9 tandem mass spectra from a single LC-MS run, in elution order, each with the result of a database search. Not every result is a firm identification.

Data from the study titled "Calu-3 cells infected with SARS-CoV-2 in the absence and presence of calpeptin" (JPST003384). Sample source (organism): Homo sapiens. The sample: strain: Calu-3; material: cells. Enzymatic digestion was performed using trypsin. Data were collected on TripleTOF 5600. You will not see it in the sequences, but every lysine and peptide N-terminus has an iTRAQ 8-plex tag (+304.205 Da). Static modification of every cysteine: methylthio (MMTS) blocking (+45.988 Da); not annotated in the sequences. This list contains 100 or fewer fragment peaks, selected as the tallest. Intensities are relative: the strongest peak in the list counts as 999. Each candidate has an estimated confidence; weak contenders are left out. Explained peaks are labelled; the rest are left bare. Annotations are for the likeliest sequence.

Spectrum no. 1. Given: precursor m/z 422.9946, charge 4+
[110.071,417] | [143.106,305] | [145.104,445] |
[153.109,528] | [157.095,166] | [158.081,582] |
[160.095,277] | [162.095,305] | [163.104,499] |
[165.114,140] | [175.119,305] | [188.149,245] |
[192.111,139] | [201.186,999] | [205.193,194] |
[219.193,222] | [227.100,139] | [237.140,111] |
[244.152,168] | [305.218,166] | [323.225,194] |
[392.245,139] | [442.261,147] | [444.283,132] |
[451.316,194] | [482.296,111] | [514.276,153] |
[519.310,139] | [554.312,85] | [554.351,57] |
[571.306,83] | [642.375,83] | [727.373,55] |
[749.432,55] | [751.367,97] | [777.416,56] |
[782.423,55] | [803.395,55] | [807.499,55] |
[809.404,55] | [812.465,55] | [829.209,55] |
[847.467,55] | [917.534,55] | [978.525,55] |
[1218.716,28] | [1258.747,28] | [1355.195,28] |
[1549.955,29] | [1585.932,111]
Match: no reliable match
Observed mass: 1687.949 Da

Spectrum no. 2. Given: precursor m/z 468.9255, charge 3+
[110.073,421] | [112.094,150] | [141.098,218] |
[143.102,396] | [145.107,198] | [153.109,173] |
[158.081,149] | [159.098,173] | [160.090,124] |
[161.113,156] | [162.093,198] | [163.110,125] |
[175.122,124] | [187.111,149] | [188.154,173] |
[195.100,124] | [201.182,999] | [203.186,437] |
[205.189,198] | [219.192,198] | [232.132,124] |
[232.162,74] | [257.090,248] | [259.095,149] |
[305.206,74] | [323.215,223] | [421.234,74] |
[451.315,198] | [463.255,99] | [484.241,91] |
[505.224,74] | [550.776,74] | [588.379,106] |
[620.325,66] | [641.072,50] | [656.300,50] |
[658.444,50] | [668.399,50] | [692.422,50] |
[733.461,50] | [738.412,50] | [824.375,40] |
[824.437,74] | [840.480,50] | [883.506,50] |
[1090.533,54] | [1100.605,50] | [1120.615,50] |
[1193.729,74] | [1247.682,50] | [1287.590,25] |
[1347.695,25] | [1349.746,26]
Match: unknown
Observed mass: 1403.755 Da

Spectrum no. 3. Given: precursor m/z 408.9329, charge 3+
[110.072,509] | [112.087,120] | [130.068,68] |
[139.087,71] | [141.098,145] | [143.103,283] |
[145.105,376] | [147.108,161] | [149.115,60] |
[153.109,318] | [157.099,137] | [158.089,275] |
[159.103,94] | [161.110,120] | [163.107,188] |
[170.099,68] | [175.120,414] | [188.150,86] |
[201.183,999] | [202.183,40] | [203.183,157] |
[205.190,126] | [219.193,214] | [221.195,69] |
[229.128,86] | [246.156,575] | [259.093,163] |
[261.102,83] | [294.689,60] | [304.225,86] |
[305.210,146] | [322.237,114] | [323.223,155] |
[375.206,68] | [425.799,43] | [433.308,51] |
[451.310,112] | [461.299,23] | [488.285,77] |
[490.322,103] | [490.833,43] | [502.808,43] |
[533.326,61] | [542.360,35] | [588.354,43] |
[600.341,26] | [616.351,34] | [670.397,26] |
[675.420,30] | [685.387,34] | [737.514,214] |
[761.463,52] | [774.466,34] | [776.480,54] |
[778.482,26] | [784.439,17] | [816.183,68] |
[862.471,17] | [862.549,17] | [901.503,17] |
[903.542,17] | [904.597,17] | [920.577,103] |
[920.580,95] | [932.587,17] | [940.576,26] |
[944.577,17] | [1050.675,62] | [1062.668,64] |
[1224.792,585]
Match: unidentified
Observed mass: 1223.777 Da

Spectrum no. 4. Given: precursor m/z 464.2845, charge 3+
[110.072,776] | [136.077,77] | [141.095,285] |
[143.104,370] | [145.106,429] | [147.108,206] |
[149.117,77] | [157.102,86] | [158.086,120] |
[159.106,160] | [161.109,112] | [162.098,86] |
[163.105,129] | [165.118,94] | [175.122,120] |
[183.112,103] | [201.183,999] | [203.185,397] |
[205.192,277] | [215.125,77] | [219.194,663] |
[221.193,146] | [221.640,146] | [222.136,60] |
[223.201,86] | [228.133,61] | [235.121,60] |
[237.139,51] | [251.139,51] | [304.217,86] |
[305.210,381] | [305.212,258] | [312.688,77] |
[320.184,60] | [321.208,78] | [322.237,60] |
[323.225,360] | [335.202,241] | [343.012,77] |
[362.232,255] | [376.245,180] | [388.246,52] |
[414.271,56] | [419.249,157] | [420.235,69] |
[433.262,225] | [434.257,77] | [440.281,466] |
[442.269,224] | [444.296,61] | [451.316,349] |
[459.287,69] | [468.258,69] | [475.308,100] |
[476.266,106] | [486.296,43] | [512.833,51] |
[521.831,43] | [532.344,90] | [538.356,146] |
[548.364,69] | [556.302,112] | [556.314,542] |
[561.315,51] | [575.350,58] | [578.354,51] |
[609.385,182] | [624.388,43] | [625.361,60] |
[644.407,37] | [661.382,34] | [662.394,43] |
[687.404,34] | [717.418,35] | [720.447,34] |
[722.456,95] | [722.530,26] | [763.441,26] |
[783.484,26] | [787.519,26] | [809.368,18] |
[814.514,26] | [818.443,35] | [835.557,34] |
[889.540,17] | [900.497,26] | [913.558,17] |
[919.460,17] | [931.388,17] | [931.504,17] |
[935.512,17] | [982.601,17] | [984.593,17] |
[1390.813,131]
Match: no confident match
Observed mass: 1389.832 Da

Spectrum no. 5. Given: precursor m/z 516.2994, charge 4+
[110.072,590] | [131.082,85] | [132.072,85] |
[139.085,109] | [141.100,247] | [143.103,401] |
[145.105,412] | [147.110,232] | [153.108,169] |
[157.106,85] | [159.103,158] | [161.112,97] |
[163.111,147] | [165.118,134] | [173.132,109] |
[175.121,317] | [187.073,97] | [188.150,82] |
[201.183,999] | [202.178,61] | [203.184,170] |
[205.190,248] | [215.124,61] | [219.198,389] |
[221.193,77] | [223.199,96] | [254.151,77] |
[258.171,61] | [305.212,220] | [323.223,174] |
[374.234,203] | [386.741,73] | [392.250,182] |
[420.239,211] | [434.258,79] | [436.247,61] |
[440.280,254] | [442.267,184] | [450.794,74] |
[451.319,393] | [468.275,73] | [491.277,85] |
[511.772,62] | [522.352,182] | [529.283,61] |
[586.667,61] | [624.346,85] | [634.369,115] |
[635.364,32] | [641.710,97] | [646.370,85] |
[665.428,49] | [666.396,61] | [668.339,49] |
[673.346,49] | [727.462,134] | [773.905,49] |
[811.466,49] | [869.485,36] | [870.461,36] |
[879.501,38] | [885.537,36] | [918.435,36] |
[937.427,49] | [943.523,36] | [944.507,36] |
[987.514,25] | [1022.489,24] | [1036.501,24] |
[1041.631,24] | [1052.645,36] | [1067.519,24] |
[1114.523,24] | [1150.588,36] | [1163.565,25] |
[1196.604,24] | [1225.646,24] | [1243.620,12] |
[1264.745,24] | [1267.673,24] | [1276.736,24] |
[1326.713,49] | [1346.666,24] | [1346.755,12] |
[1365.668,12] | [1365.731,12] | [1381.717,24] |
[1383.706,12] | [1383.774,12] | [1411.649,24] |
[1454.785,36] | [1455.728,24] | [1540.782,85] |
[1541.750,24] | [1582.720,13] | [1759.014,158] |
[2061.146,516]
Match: unidentified
Observed mass: 2061.168 Da

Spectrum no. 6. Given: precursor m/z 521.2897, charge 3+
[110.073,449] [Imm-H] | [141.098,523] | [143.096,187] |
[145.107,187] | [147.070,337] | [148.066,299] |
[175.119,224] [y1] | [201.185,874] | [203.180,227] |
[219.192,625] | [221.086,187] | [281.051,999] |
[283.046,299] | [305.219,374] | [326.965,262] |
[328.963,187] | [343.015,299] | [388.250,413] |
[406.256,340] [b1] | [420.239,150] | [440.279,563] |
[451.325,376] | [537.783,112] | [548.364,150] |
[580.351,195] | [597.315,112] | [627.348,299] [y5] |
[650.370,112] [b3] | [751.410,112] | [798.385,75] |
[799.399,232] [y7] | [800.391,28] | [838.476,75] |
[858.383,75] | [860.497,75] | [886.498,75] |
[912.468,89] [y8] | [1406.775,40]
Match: TPFLGDMAHIR
Assignment confidence: toss-up, 55%
Observed mass: 1560.847 Da

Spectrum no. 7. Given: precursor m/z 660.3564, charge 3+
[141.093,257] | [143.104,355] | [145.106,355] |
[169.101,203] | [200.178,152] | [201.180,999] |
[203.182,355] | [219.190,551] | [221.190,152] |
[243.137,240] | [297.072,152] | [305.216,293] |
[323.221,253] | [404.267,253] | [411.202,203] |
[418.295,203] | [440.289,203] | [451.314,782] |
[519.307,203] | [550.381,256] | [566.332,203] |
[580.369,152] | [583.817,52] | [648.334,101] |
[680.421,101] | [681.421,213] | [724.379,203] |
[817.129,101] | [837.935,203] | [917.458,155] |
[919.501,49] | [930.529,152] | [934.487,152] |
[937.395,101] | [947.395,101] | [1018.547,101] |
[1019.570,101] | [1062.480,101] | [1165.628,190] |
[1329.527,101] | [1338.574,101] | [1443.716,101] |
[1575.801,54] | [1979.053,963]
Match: not identified
Observed mass: 1978.047 Da

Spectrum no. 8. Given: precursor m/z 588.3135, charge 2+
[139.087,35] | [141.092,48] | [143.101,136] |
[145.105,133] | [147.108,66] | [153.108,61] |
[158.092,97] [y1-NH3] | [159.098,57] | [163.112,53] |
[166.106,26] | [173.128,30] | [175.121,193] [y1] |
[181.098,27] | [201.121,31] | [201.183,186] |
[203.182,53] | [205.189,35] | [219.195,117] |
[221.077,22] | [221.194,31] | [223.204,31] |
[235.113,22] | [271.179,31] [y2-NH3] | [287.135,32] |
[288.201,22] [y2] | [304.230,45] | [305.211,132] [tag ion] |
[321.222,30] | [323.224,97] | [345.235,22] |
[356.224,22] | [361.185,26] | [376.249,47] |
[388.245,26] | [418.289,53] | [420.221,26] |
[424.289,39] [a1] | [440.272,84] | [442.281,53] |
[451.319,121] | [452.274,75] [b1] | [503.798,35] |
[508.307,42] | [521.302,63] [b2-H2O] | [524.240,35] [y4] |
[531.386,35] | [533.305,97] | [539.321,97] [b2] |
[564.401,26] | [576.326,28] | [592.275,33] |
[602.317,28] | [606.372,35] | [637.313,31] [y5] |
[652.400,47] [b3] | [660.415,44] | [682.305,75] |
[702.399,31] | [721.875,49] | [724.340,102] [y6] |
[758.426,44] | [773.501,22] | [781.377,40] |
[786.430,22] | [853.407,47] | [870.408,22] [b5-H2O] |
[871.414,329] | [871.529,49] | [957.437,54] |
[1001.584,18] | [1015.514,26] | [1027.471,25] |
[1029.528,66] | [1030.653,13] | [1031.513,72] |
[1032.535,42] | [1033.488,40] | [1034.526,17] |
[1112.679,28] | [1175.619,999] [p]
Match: FSLCSIR
Assignment confidence: toss-up, 55%
Observed mass: 1174.612 Da

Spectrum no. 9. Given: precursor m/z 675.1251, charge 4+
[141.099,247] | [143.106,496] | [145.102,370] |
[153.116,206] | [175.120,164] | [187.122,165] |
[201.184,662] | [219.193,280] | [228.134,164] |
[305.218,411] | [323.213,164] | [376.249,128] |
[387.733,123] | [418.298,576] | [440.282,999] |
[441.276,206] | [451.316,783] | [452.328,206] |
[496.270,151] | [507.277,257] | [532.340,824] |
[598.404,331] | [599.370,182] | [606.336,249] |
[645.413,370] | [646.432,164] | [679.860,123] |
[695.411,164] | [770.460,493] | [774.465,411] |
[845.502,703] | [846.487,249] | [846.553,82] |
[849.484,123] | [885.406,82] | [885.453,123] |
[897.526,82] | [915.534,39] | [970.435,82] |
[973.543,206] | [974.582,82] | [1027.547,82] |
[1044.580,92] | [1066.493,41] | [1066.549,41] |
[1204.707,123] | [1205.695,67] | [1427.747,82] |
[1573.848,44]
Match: unassigned
Observed mass: 2696.471 Da